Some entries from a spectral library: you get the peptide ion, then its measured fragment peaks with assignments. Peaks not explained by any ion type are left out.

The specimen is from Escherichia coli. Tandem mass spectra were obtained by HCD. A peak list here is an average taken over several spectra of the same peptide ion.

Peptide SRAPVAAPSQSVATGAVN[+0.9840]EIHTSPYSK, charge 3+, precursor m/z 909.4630
197.128 6 = internal PV; 234.145 10 = y2; 295.140 8 = internal PSQ-H2O; 313.150 12 = internal PSQ; 327.190 6 = b7++
375.715 7 = b8++; 400.180 6 = internal PSQS; 410.200 6 = y7++; 466.745 2 = y8++; 474.259 8 = b10-H2O++
481.238 8 = internal EIHT; 483.259 4 = b10++; 494.263 25 = y4; 511.299 11 = b5; 517.773 35 = b11-H2O++
526.778 34 = b11++; 531.269 6 = y9++; 567.308 23 = b12-H2O++; 576.312 10 = b12++; 581.292 16 = y5
582.339 20 = b6; 588.781 18 = y10++; 602.823 3 = b13-H2O++; 611.830 15 = b13++; 625.380 8 = a7
638.313 11 = y11++; 653.372 100 = b7; 653.848 4 = b14-NH3++; 662.354 9 = b14++; 673.836 7 = y12++
681.856 23 = b15-H2O++; 682.341 30 = y6; 690.864 9 = b15++; 702.348 7 = y13++; 717.377 9 = b16-H2O++
726.383 12 = b16++; 752.871 11 = y14++; 775.912 7 = b17++; 788.384 7 = y15++; 819.397 27 = y7
837.454 11 = b9; 881.425 3 = y17++; 903.459 16 = parent-H2O+++; 932.485 15 = y8; 965.515 15 = b10
1023.023 11 = b21++; 1034.540 19 = b11-H2O; 1037.512 7 = y20++; 1052.548 24 = b11; 1061.527 12 = y9
1073.539 6 = b22++; 1108.053 11 = b23-H2O++; 1117.068 6 = b23++; 1123.624 11 = a12; 1151.616 22 = b12
1158.547 9 = y10-H2O; 1159.535 3 = y10-NH3; 1176.556 56 = y10; 1222.652 22 = b13; 1275.625 30 = y11
1323.697 7 = b14; 1346.663 13 = y12; 1380.719 8 = b15; 1385.683 8 = y13-H2O; 1403.685 37 = y13
1451.760 10 = b16; 1486.716 4 = y14-H2O; 1504.737 31 = y14; 1550.833 4 = b17; 1557.762 9 = y15-H2O
1575.767 32 = y15; 1665.857 6 = b18; 1761.881 6 = y17; 1907.988 4 = b20
Confidence in the match: 0.99

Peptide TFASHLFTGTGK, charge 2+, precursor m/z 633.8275
110.072 18 = imm H; 120.081 16 = imm F; 129.103 23 = y1-H2O; 130.087 10 = y1-NH3; 147.113 14 = y1
186.124 8 = y2-H2O; 187.108 3 = y2-NH3; 191.118 2 = internal FA-CO; 197.104 2 = internal SH-CO; 204.135 23 = y2
219.113 2 = internal FA; 221.129 100 = a2; 223.156 3 = internal HL-CO; 225.099 10 = internal SH; 249.124 45 = b2
251.151 7 = internal HL; 278.125 3 = internal ASH-H2O; 296.136 9 = internal ASH; 302.151 2 = b3-H2O; 305.182 8 = y3
320.160 10 = b3; 338.183 6 = internal SHL; 344.194 3 = y4-H2O; 362.204 11 = y4; 389.183 2 = b4-H2O
407.193 2 = b4; 409.220 7 = internal ASHL; 430.736 18 = y8++; 445.241 3 = y5-H2O; 463.252 19 = y5
465.247 3 = y9-H2O++; 474.251 12 = y9++; 485.251 2 = internal SHLF; 500.765 4 = y10-H2O++; 509.771 15 = y10++
516.258 8 = a5; 526.242 7 = b5-H2O; 544.253 8 = b5; 574.299 4 = y11-H2O++; 583.304 9 = y11++
592.310 5 = y6-H2O; 610.321 34 = y6; 624.823 6 = parent-H2O++; 639.326 7 = b6-H2O; 705.394 3 = y7-H2O
723.405 30 = y7; 786.393 2 = b7-H2O; 804.406 5 = b7; 842.453 3 = y8-H2O; 860.464 18 = y8
887.441 2 = b8-H2O; 929.484 3 = y9-H2O; 944.464 2 = b9-H2O; 947.497 20 = y9; 962.473 2 = b9
1000.523 6 = y10-H2O; 1018.533 29 = y10; 1045.512 2 = b10-H2O
Confidence in the match: 0.99

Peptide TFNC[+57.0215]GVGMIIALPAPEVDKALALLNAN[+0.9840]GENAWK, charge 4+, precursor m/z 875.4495
249.123 7 = b2; 326.172 10 = internal PEV; 333.193 12 = y2; 395.193 6 = internal PAPE; 404.231 4 = y3
441.199 12 = internal PEVD; 494.263 6 = internal PAPEV; 518.272 11 = y4; 569.295 9 = internal PEVDK; 609.289 9 = internal PAPEVD
679.288 7 = b6; 704.335 31 = y6; 736.311 9 = b7; 819.362 39 = y7; 849.340 9 = b8-H2O
850.327 14 = b8-NH3; 867.345 34 = b8; 890.395 25 = y8; 962.425 11 = b9-H2O; 963.409 20 = b9-NH3
980.432 57 = b9; 1004.448 47 = y9; 1018.535 7 = y19-H2O++; 1019.028 11 = y19-NH3++; 1027.536 44 = y19++
1063.056 8 = y20++; 1093.522 12 = b10; 1102.569 11 = y21-H2O++; 1111.580 100 = y21++; 1117.532 24 = y10
1136.577 17 = a11; 1146.553 11 = b11-H2O; 1147.551 11 = b11-H2O iso1; 1164.554 21 = b11; 1165.573 20 = b11 iso1
1168.120 9 = y22++; 1203.633 10 = y23++; 1230.619 18 = y11; 1301.652 19 = y12; 1414.739 13 = y13
1485.775 13 = y14; 1613.866 7 = y15
Confidence in the match: 0.99

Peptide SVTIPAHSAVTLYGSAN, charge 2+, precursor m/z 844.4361
133.061 70 = y1; 136.076 100 = imm Y; 159.113 34 = a2; 187.072 22 = y2-NH3; 187.108 33 = b2
201.124 13 = internal VT; 204.098 47 = y2; 270.145 58 = b3-H2O; 288.156 46 = b3; 290.114 43 = internal YGS-H2O
308.125 18 = internal YGS; 348.153 22 = y4; 464.226 20 = internal PAHSA; 511.213 25 = y5; 523.786 17 = b11-H2O++
563.293 31 = internal PAHSAV; 963.527 44 = b10; 1046.558 37 = b11-H2O; 1064.568 26 = b11; 1177.656 45 = b12
Confidence in the match: 0.99

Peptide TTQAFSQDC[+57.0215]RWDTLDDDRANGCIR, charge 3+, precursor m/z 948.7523
101.071 48 = imm Q; 112.087 12 = imm R-NH3; 120.081 37 = imm F; 157.108 3 = y1-H2O; 158.092 19 = y1-NH3
159.091 4 = imm W; 172.108 4 = internal QA-CO; 175.107 18 = a2; 175.119 58 = y1; 185.092 20 = b2-H2O
200.102 9 = internal QA; 203.102 7 = b2; 212.103 4 = internal TQ-H2O; 216.098 3 = internal SQ; 230.113 13 = internal TQ
288.202 5 = y2; 313.150 24 = b3-H2O; 331.160 15 = b3; 386.696 4 = y7-NH3++; 395.210 63 = y7++
402.197 15 = b4; 444.209 3 = y8-NH3++; 452.723 100 = y8++; 510.237 45 = y9++; 545.249 4 = y5-NH3
562.274 12 = y5; 633.314 21 = y6; 674.816 51 = y12++; 825.367 4 = y14++; 943.077 16 = parent-NH3+++
974.919 7 = y16-NH3++; 1249.030 7 = y21-NH3++; 1496.608 12 = b12
Confidence in the match: 0.99

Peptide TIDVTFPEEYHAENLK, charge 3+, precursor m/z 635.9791
102.055 7 = imm E; 110.071 31 = imm H; 120.081 29 = imm F; 129.102 19 = y1-H2O; 130.086 12 = y1-NH3
136.076 17 = imm Y; 147.113 17 = y1; 173.129 5 = internal VT-CO; 183.113 6 = internal VT-H2O; 187.108 24 = internal DV-CO
187.144 100 = a2; 197.129 7 = b2-H2O; 199.108 6 = internal PE-CO; 200.140 11 = internal NL-CO; 201.124 8 = internal VT
215.103 15 = internal DV; 215.139 19 = b2; 221.128 15 = internal TF-CO; 227.102 8 = internal PE; 228.134 7 = internal NL
229.118 6 = internal ID; 249.124 4 = internal TF; 260.197 4 = y2; 298.139 18 = internal DVT-H2O; 312.156 3 = b3-H2O
315.131 3 = internal AEN; 316.150 11 = internal DVT; 330.166 13 = b3; 356.146 7 = internal PEE; 374.241 3 = y3
503.283 3 = y4; 519.209 3 = internal PEEY; 574.321 7 = y5; 615.295 14 = y10++; 656.268 5 = internal PEEYH
711.380 7 = y6; 727.302 5 = internal PEEYHA; 874.445 5 = y7; 1003.488 5 = y8; 1132.533 4 = y9
1229.582 15 = y10
Confidence in the match: 0.99